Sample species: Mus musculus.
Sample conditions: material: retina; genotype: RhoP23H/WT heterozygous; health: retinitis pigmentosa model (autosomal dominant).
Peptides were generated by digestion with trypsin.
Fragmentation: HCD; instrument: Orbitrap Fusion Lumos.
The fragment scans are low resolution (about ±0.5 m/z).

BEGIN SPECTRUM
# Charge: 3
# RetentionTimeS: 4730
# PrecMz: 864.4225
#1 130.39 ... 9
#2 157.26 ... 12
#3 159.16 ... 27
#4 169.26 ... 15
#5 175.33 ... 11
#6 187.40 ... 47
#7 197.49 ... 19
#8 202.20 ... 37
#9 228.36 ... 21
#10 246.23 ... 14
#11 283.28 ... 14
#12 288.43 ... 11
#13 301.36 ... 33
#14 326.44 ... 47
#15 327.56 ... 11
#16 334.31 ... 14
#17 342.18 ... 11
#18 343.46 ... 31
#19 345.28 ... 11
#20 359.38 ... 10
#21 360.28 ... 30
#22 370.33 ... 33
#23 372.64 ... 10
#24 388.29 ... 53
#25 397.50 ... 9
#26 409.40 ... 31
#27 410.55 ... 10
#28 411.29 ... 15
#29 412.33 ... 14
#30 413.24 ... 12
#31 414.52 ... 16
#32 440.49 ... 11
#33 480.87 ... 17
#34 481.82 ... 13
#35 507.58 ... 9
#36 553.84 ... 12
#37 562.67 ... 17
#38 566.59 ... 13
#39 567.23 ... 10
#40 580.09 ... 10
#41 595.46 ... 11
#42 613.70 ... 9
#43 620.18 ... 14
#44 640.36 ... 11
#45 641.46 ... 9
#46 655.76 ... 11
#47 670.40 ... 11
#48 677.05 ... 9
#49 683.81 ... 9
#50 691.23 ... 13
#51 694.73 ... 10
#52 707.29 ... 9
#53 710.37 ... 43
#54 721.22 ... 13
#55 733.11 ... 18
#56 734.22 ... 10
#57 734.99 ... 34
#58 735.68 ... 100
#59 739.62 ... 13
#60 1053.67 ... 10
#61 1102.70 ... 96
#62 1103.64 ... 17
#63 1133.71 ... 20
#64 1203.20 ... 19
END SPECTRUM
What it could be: {"GENSPVEIN(deam)SVLLDYHLWDYAR": 0.40, "GENSPVEINSVLLDYHLWDYAR with an M+1 precursor": 0.10}
The 1 Da shift has two readings: isotope or deamidation.
Observed mass: 2590.246 Da
Matched peaks (top candidate): y1-H2O+ = 157.26; immonium W = 159.16; b2-H2O+ = 169.26; y1+ = 175.33; b2+ = 187.40; y2-H2O+ = 228.36; y2+ = 246.23; b3-H2O+ = 283.28; b3+ = 301.36; a4+ = 360.28; b4-H2O+ = 370.33; b4+ = 388.29; y3+ = 409.40; y3+ isotope = 410.55; y7++ = 480.87; y8++ = 562.67; y9++ = 620.18; y16+++ = 670.40; y5+ = 710.37; y11++ = 733.11; b14++ = 734.99; y18++ = 1102.70; y20++ = 1203.20